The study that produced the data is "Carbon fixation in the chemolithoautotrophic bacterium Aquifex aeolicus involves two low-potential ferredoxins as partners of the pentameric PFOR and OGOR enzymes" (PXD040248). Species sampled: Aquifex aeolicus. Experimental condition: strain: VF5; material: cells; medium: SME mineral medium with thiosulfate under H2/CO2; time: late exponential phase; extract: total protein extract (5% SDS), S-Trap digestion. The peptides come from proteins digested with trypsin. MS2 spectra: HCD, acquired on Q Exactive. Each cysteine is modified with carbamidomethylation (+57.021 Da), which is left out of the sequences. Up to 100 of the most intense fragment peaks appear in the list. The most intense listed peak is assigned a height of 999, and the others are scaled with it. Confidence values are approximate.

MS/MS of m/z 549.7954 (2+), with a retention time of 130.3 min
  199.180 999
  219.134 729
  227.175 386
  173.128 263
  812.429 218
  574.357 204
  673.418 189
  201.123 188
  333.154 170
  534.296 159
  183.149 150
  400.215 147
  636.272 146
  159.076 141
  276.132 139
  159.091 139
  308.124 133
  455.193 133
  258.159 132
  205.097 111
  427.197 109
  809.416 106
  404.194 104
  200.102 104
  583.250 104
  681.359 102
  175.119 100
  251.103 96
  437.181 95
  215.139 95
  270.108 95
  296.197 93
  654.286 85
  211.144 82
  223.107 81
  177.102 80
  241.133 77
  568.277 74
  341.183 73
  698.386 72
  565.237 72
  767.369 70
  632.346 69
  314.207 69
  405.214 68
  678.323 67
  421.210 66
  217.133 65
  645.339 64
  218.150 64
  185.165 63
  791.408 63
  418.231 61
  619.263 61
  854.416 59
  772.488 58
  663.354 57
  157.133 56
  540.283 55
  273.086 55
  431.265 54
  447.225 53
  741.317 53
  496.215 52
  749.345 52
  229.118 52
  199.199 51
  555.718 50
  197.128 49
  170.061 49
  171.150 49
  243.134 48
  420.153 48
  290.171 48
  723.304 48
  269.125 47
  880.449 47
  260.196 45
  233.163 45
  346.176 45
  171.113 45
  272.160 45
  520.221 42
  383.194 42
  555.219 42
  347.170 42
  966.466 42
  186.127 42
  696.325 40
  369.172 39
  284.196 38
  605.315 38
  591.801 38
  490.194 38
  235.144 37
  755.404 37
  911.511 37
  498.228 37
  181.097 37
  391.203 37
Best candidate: IISYGFQASL
Match confidence: secure
Formula: C52H79N11O15; Share of listed intensity explained: 42%; Bonds covered: 6 of 9; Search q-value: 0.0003; Species: Aquifex aeolicus; Observed mass: 1097.576 Da; Peptide ends: one end was not made by the enzyme; Residues the ladder does not order: Y4-G5, S9-L10
Peak labels: a2 at 199.180, y2-H2O at 201.123, y2 at 219.134, b2 at 227.175, y3-H2O at 272.160, y3 at 290.171, b3-H2O at 296.197, int(SYG) at 308.124, b3 at 314.207, int(GFQ) at 333.154, int(FQA) at 347.170, y4-H2O at 400.215, int(GFQA) at 404.194, y4 at 418.231, int(ISYG) at 421.210, int(SYGF) at 455.193, int(YGFQ) at 496.215, b5 at 534.296, b6-H2O at 663.354, b6 at 681.359, y7-H2O at 767.369, b7-H2O at 791.408, b7 at 809.416, b8 at 880.449